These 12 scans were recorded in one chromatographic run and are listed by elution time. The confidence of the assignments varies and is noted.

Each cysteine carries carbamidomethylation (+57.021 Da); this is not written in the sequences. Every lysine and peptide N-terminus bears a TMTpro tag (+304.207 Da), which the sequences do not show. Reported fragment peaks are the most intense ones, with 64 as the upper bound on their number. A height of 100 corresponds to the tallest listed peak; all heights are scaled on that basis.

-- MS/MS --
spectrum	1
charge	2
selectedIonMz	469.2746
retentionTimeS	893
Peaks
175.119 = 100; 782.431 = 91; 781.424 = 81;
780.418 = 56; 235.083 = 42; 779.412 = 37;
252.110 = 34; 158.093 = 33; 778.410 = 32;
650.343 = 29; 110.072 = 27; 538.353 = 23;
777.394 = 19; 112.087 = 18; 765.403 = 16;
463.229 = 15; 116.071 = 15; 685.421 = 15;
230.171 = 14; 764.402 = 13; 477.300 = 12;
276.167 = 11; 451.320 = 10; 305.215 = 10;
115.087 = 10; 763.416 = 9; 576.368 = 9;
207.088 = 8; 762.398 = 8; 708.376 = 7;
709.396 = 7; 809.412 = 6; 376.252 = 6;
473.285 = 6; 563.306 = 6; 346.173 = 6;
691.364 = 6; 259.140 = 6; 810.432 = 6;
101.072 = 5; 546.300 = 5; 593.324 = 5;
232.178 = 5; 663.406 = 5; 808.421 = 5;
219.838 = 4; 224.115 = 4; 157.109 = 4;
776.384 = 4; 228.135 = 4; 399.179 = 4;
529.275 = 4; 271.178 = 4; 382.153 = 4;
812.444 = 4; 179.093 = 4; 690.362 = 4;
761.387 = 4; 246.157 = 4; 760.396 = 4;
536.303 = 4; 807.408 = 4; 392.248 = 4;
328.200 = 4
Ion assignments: y1 +R at 175.119 | y6 at 546.300 | b1 +S at 392.248 | b3 +GS at 536.303 | b4 +G at 593.324 | b5 +G at 650.343 | b6 +L at 763.416 | y1-H2O at 157.109 | y1-NH3 at 158.093 | y2-NH3 at 271.178 | y3-NH3 at 328.200 | y6-NH3 at 529.275 | int(GGL) at 228.135 | imm. R-NH3 at 112.087 | cleaved tag at 305.215
Proposed peptide: SGSGGLR (0.70); or anything else (0.30)

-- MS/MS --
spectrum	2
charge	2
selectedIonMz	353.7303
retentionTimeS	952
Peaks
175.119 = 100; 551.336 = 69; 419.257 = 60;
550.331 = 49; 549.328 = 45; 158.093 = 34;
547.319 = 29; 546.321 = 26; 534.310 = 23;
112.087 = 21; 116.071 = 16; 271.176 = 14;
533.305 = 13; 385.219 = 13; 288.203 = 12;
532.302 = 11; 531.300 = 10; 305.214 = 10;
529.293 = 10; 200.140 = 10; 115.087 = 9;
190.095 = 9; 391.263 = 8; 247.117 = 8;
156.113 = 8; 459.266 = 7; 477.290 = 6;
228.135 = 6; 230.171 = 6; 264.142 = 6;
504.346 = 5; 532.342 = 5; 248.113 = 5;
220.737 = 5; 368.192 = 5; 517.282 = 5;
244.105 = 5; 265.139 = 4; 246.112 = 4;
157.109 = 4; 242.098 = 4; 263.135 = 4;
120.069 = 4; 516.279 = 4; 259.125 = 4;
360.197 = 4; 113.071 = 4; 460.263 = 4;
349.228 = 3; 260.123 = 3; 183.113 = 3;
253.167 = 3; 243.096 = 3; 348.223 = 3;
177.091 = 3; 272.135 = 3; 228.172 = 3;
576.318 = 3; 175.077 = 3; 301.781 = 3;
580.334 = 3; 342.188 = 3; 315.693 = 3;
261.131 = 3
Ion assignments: no assignments
Proposed peptide: no confident match

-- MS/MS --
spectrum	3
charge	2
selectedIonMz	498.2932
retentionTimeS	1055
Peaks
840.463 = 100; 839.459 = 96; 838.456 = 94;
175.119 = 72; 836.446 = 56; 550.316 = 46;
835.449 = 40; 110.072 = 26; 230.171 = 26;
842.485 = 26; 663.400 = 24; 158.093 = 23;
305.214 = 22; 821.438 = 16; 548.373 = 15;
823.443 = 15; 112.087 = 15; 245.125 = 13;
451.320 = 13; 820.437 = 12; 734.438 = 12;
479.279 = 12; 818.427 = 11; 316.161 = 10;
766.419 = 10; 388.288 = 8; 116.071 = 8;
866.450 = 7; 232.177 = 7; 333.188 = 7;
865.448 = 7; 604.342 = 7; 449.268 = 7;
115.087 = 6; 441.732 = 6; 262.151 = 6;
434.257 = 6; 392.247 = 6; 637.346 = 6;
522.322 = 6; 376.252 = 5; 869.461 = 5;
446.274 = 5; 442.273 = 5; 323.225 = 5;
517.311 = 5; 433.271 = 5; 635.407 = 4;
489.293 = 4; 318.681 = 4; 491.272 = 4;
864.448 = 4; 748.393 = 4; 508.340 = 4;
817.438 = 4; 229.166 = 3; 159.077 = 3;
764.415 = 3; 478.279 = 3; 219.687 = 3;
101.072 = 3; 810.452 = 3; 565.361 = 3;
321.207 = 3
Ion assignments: y1 +R at 175.119 | y2 +S at 262.151 | y3 +A at 333.188 | y4 +I at 446.274 | y5 +A at 517.311 | y6 +S at 604.342 | b1 +S at 392.247 | b2 +S at 479.279 | b3 +A at 550.316 | b4 +I at 663.400 | b5 +A at 734.438 | y1-NH3 at 158.093 | y2-NH3 at 245.125 | y3-NH3 at 316.161 | a3 at 522.322 | a4 at 635.407 | precursor-H2O^2 at 489.293 | imm. R-NH3 at 112.087 | cleaved tag at 305.214
Proposed peptide: SSAIASR (0.95)
Residues the ladder does not order: none

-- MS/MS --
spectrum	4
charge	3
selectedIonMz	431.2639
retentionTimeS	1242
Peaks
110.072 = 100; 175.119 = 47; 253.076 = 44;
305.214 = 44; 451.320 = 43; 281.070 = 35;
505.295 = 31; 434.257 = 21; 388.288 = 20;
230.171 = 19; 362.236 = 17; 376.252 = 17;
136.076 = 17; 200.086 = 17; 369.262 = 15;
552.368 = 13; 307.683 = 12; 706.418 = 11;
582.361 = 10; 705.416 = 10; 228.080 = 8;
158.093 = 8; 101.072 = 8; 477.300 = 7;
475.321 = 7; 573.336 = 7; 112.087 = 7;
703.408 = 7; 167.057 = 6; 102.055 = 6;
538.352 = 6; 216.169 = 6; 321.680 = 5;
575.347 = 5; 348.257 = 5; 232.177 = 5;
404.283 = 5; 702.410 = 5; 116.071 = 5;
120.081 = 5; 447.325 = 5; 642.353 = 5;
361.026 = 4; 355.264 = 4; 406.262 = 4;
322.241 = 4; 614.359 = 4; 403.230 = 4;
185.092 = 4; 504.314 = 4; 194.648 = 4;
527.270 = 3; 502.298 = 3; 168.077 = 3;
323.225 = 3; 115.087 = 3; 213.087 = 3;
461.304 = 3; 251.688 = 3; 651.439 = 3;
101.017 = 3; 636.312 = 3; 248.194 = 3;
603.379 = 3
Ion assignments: no assignments
Proposed peptide: unknown

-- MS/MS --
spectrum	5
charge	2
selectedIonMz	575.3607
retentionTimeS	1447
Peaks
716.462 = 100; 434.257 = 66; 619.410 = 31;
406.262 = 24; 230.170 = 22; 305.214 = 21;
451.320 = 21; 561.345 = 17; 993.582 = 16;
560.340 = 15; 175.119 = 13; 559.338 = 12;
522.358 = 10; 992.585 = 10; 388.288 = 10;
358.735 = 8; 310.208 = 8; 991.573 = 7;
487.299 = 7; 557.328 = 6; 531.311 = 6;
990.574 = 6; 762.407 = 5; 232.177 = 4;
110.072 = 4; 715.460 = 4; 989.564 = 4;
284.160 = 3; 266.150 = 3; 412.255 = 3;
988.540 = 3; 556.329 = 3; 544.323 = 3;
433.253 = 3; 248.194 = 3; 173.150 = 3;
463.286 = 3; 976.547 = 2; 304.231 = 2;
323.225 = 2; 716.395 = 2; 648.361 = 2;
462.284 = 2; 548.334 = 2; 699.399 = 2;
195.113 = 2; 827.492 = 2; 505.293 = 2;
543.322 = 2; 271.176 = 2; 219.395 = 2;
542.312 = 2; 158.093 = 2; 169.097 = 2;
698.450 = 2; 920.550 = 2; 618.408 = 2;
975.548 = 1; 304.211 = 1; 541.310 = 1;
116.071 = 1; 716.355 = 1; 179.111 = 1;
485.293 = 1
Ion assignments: no assignments
Proposed peptide: unassigned

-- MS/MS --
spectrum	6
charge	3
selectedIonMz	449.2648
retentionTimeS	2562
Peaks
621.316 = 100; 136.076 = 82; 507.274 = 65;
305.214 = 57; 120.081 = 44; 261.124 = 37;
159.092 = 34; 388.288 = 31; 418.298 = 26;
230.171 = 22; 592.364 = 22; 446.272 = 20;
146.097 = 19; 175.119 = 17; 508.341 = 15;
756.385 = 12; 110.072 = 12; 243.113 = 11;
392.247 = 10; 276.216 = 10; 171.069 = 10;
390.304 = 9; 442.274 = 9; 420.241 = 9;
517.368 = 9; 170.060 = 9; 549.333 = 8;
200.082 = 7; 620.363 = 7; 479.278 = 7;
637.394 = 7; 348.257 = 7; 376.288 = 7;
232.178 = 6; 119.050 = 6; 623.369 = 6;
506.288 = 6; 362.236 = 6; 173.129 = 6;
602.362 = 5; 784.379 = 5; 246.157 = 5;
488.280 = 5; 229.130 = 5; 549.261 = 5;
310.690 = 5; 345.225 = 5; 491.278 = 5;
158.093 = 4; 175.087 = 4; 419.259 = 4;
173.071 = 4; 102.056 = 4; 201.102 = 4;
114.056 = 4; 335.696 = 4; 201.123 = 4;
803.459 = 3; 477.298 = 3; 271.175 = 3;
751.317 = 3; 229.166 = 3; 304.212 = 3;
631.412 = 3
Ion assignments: no assignments
Proposed peptide: no confident match

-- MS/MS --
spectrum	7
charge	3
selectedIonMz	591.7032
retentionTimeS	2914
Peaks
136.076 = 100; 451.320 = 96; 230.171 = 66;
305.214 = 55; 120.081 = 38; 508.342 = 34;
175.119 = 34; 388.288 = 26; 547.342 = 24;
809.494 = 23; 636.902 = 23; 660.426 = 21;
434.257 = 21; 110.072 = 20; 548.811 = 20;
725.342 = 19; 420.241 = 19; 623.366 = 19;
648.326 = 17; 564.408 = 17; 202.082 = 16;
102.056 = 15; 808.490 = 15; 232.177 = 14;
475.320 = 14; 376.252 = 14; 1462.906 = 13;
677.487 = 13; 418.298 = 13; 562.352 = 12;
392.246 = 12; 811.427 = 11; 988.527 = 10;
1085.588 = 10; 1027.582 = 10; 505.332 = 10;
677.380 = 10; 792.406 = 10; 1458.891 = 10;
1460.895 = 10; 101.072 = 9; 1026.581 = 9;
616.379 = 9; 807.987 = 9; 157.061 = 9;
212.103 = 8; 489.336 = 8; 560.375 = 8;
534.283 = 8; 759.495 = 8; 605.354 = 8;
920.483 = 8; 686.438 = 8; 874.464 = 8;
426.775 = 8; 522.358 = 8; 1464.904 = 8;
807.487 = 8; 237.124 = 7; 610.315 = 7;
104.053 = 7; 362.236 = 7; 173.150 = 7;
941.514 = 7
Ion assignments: y1 +K at 451.320 | y2 +L at 564.408 | y3 +L at 677.487 | b2^2 +KD at 426.775 | b4^2 +ED at 548.811 | b5^2 +L at 605.354 | imm. E at 102.056 | cleaved tag at 305.214
Proposed peptide: KDEDLLK (0.55); or anything else (0.45)

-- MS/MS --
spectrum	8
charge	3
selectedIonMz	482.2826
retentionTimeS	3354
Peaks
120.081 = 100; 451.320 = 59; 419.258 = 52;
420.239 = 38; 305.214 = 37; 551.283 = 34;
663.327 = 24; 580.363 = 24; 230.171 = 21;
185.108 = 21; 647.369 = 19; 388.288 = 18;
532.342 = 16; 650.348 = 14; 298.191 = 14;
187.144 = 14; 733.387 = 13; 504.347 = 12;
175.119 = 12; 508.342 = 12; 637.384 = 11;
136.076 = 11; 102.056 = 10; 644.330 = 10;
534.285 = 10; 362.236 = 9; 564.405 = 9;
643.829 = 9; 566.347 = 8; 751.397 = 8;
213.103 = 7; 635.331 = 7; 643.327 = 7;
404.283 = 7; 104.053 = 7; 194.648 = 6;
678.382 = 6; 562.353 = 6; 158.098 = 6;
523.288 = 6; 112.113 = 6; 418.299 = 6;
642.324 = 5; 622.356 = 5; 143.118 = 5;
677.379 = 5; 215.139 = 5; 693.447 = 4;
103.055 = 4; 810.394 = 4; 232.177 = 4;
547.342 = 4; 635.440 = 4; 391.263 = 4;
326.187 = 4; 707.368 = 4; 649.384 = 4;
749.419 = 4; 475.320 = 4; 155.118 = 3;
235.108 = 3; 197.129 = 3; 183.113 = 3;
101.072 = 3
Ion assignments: y1 +K at 451.320 | y2 +L at 564.405 | y3 +A at 635.440 | b1 +D at 420.239 | b2 +N at 534.285 | b3 +E at 663.327 | b4 +F at 810.394 | a3 at 635.331 | imm. E at 102.056 | imm. F at 120.081 | cleaved tag at 305.214
Proposed peptide: DNEFALK (0.85); or DMVTLEK at M+1 (0.10)
The fragments do not clearly separate these candidates.
Residues the ladder does not order: none

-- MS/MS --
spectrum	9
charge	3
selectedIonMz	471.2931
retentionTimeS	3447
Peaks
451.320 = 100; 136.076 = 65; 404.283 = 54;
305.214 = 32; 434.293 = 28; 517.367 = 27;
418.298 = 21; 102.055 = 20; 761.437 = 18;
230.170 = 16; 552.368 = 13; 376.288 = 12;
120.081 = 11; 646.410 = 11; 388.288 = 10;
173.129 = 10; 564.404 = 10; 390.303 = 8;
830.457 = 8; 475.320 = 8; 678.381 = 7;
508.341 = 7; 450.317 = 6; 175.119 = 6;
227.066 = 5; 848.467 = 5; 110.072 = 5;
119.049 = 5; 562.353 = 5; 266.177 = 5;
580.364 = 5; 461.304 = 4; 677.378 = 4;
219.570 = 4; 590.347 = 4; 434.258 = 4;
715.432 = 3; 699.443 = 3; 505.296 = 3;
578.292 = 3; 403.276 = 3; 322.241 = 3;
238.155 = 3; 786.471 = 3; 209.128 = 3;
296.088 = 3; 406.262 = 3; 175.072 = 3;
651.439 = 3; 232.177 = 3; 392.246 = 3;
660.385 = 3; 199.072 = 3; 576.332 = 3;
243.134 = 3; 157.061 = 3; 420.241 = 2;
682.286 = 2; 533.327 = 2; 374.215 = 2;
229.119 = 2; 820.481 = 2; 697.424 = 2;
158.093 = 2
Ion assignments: y1 +K at 451.320 | y2 +L at 564.404 | y3 +S at 651.439 | b1 +V at 404.283 | b2 +I at 517.367 | b3 +E at 646.410 | b4 +D at 761.437 | b5 +S at 848.467 | y1-NH3 at 434.293 | b5-H2O at 830.457 | a1 at 376.288 | int(IE) at 243.134 | imm. E at 102.055 | cleaved tag at 305.214
Proposed peptide: VIEDSLK (0.65); or VLEDSIK (0.20)
The sequence fits with Ile and with Leu.

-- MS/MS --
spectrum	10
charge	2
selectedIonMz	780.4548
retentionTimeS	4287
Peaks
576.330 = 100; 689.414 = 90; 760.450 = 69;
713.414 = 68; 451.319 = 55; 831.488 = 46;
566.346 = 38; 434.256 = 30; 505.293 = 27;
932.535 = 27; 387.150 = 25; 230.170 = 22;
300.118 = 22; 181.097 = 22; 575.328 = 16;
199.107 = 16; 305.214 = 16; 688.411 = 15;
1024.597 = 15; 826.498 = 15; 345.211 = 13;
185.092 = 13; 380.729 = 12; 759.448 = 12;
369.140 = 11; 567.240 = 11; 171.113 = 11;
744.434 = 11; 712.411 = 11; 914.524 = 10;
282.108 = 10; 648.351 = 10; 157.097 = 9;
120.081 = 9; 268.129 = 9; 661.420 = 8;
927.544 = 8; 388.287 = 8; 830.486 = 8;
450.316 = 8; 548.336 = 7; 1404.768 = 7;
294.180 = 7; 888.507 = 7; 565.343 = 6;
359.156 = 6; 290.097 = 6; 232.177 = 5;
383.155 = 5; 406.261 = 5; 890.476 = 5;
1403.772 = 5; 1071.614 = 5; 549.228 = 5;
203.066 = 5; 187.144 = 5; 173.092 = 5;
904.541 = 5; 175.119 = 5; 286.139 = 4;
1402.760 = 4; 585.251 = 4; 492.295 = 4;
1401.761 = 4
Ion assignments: no assignments
Proposed peptide: unknown
Several fragments fit a peptide of similar m/z: EAALAATPSDSPTIFDK (3+), giving y1 at 451.319 | b2 at 505.293 | y2 at 566.346 | b3 at 576.330 | b4 at 689.414 | y3 at 713.414 | b5 at 760.450 | y4 at 826.498 | b6 at 831.488 | y5 at 927.544 | b7 at 932.535 | y6 at 1024.597

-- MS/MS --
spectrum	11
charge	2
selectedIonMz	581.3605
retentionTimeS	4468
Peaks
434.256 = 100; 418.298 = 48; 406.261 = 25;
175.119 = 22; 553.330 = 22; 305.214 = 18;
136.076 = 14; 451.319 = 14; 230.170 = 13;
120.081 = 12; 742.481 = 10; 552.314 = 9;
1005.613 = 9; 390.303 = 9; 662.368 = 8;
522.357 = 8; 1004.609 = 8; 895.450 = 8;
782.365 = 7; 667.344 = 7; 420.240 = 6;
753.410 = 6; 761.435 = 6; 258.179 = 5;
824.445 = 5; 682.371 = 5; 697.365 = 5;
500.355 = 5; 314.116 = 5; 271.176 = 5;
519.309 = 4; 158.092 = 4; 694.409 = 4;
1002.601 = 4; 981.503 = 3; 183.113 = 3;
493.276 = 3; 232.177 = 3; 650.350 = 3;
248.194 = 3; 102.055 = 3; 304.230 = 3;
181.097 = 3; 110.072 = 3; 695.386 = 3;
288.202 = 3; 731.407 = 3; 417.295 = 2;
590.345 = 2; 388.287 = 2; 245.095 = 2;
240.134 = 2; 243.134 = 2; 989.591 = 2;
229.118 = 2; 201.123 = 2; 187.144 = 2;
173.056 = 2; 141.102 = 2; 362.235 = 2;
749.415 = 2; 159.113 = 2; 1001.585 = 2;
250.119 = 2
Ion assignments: y1 +R at 175.119 | y2 +L at 288.202 | y4 +VL at 500.355 | y6 +LE at 742.481 | b1 +D at 420.240 | b3 +LE at 662.368 | b4 +V at 761.435 | y1-NH3 at 158.092 | y2-NH3 at 271.176 | imm. E at 102.055 | cleaved tag at 305.214
Proposed peptide: DLEVLLR (0.75); or anything else (0.25)
Probable co-eluting peptide: DVYAAIIDEK (3+), giving y1 at 451.319 | b2 at 519.309 | b3 at 682.371 | y3 at 695.386 | b4 at 753.410 | b5 at 824.445

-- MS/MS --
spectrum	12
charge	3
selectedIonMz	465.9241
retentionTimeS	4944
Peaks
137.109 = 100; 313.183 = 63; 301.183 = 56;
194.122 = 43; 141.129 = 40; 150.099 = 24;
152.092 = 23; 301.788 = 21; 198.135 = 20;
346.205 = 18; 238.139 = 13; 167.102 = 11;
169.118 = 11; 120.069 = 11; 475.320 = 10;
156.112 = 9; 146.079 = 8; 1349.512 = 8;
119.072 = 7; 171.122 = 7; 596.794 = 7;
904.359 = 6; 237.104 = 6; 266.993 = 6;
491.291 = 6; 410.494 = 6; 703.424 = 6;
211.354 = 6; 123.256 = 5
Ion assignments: no assignments
Proposed peptide: no reliable match

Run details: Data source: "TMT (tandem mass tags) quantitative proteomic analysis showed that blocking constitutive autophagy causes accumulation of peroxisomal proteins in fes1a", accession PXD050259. Derived from Arabidopsis thaliana. Sample details: material: seedlings; medium: MS solid medium. Protease for the digest: trypsin. MS/MS on Q Exactive HF, fragmentation by HCD.